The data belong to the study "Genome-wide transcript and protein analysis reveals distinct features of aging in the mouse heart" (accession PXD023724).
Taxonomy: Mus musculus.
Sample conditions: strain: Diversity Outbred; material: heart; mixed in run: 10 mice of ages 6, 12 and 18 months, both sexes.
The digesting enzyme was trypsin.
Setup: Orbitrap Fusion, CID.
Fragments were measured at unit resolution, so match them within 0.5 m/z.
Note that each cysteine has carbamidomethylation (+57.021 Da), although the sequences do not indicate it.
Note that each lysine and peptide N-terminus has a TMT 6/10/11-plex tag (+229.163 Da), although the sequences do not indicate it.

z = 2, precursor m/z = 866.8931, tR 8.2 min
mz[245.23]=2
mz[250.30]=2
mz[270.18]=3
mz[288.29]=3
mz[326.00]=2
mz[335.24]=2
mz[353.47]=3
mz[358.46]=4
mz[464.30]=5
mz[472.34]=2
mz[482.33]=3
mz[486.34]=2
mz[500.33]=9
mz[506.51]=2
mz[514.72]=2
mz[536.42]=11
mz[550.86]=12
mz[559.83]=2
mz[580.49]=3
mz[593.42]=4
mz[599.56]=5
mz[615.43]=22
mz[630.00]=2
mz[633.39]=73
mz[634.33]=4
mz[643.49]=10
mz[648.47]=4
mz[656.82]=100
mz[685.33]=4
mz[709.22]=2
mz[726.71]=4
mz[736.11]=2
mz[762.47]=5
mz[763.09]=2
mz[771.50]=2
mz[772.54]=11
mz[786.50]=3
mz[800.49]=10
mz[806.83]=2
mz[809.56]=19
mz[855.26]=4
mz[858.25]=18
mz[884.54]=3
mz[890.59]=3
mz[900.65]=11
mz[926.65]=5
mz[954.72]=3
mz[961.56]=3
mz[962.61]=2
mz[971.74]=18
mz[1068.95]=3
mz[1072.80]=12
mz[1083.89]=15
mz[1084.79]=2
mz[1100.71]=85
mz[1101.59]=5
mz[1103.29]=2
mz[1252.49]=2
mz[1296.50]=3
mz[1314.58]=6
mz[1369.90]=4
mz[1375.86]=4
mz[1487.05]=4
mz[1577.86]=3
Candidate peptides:
- QREEQAEPDGTED (confident)
PTMs: only the fixed ones
Molecular formula: C66[13C]4H110N19[15N]O31
Theoretical neutral mass: 1731.7750 Da
Precursor mass error: -2.0 ppm
Bond coverage: 10 of 12
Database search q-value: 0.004
Taxon: Mus musculus
Termini: one end was not made by the enzyme
Order not fixed by the main ion series: R2-E3, T11-E12
Interpreted peaks: 245.23 -> y2-H2O, 358.46 -> b1, 536.42 -> y5, 550.86 -> b7++, 615.43 -> y6-H2O or a3, 633.39 -> y6, 634.33 -> y6 M+1, 643.49 -> b3, 656.82 -> b9++, 762.47 -> y7, 772.54 -> b4, 800.49 -> b12++, 858.25 -> p-H2O++, 900.65 -> b5, 954.72 -> b6-NH3, 961.56 -> y9, 962.61 -> y9 M+1, 971.74 -> b6, 1072.80 -> a7, 1100.71 -> b7, 1101.59 -> b7 M+1, 1369.90 -> b10, 1375.86 -> y12